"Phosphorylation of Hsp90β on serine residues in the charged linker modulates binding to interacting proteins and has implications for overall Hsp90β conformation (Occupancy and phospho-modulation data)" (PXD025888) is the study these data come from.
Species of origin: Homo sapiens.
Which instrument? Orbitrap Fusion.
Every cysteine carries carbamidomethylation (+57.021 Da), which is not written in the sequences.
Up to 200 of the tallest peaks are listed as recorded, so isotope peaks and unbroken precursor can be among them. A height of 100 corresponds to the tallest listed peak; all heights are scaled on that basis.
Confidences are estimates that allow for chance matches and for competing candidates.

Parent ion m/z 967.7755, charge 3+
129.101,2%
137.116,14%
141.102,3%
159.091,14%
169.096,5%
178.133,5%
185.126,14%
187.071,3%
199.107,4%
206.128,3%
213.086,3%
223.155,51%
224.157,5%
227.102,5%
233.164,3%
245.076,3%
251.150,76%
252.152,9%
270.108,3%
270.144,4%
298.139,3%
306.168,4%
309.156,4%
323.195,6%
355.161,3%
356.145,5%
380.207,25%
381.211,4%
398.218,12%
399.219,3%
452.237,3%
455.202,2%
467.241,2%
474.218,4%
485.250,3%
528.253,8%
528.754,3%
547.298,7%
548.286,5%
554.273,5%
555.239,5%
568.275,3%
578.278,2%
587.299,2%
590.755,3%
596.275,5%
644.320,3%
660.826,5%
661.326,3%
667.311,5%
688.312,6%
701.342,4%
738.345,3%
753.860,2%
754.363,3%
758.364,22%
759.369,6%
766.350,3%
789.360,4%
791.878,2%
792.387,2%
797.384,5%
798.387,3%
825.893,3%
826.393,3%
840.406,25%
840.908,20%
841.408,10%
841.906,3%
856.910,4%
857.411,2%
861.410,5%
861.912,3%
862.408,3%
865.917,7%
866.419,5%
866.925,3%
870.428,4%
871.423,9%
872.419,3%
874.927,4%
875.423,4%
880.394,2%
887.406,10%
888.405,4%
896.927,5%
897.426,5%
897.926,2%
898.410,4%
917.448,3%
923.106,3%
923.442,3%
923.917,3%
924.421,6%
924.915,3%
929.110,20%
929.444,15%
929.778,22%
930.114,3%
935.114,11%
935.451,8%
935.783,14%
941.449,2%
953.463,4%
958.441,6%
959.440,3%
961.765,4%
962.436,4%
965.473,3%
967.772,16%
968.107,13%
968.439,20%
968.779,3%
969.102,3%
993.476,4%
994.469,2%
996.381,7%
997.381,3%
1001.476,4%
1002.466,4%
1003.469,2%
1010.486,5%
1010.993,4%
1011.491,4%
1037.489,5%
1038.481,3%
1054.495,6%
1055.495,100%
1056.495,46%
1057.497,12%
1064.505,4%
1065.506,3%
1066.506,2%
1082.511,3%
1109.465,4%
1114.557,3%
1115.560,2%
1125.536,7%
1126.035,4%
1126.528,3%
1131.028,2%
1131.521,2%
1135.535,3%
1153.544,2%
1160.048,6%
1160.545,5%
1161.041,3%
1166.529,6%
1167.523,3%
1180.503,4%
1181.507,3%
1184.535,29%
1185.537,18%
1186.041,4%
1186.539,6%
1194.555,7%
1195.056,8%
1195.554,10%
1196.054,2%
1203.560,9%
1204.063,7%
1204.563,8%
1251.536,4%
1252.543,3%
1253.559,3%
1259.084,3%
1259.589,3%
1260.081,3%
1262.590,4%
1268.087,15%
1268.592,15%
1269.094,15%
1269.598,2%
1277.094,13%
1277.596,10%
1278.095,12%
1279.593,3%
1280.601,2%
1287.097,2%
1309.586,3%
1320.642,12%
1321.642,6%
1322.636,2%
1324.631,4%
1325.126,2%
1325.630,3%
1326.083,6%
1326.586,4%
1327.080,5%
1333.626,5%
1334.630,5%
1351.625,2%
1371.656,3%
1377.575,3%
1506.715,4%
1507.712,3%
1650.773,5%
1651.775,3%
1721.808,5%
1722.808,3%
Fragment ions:
y1+ +R[Label:13C(6)15N(4)]	185.126
y4+ +SSD	474.218
y5+ +L	587.299
y6+ +G	644.320
y7+ +G	701.342
y8+ +G	758.364
y9+ +E	887.406
y10+ +A	958.441
y11+ +P	1055.495
y11++	528.253
y12+ +E	1184.535
y13+ +K[Label:13C(6)15N(2)]	1320.642
y13++	660.826
y14+ +W	1506.715
y14++	753.860
y15++ +S	797.384
y16+ +G	1650.773
y16++	825.893
y17+ +A	1721.808
y17++	861.410
y18++ +A	896.927
y19++ +L	953.463
y20++ +N	1010.486
y22++ +TE	1125.536
y25++ +FSS[Phospho]	1326.083
b2+ +HL	251.150
b3+ +F	398.218
b4+ +S	485.250
b8+	996.381
b9+ +L	1109.465
b9++	555.239
b10+ +A	1180.503
b10++	590.755
b11+ +A	1251.536
b16++	923.917
y11-H2O+	1037.489
y12-H2O+	1166.529
y20-H2O++	1001.476
y23-H3PO4++	1160.048
y24-H3PO4++	1203.560
y25-H3PO4++	1277.094
y26-H3PO4++	1333.626
b3-H2O+	380.207
b4-H2O+	467.241
b5-H3PO4+	554.273
b8-H3PO4+	898.410
b10-H3PO4+	1082.511
b11-H3PO4+	1153.544
b13-H2O+	1377.575
b16-H3PO4++	874.927
a2+	223.155
parent-H3PO4+++	935.114
parent-H2O+++	961.765
parent+++	967.772
int. PA-CO	141.102
int. PA	169.096
int. EG	187.071
int. EP-CO	199.107
int. EP	227.102
int. EPA	298.139
int. WK[Label:13C(6)15N(2)]	323.195
int. PAEG	355.161
int. WK[Label:13C(6)15N(2)]E	452.237
W immonium	159.091
a2+ isotope	224.157
b2+ isotope	252.152
b3-H2O+ isotope	381.211
b3+ isotope	399.219
y11++ isotope	528.754
y13++ isotope	661.326
y14++ isotope	754.363
y8+ isotope	759.369
y16++ isotope	826.393
y17++ isotope	861.912
y17++ 2nd isotope	862.408
b16-H3PO4++ isotope	875.423
y9+ isotope	888.405
y18++ isotope	897.426
y18++ 2nd isotope	897.926
b16++ isotope	924.421
b16++ 2nd isotope	924.915
parent-H3PO4+++ isotope	935.451
parent-H3PO4+++ 2nd isotope	935.783
y10+ isotope	959.440
parent+++ isotope	968.107
parent+++ 2nd isotope	968.439
parent+++ 3rd isotope	968.779
b8+ isotope	997.381
y20++ isotope	1010.993
y20++ 2nd isotope	1011.491
y11-H2O+ isotope	1038.481
y11+ isotope	1056.495
y11+ 2nd isotope	1057.497
y22++ isotope	1126.035
y22++ 2nd isotope	1126.528
y23-H3PO4++ isotope	1160.545
y23-H3PO4++ 2nd isotope	1161.041
y12-H2O+ isotope	1167.523
b10+ isotope	1181.507
y12+ isotope	1185.537
y12+ 2nd isotope	1186.539
y24-H3PO4++ isotope	1204.063
y24-H3PO4++ 2nd isotope	1204.563
b11+ isotope	1252.543
b11+ 2nd isotope	1253.559
y25-H3PO4++ isotope	1277.596
y25-H3PO4++ 2nd isotope	1278.095
y13+ isotope	1321.642
y13+ 2nd isotope	1322.636
y25++ isotope	1326.586
y25++ 2nd isotope	1327.080
y14+ isotope	1507.712
y16+ isotope	1651.775
y17+ isotope	1722.808
Candidates: {"HLFSS[Phospho]TENLAAGSWK[Label:13C(6)15N(2)]EPAEGGGLSSDR[Label:13C(6)15N(4)]": 0.90, "HLFSST[Phospho]ENLAAGSWK[Label:13C(6)15N(2)]EPAEGGGLSSDR[Label:13C(6)15N(4)]": 0.05}
Too few site-determining ions to place the modification firmly.
Formula: C108[13C]12H184N29[15N]6O46P
Error: -1.7 ppm
Bond coverage: 22 of 26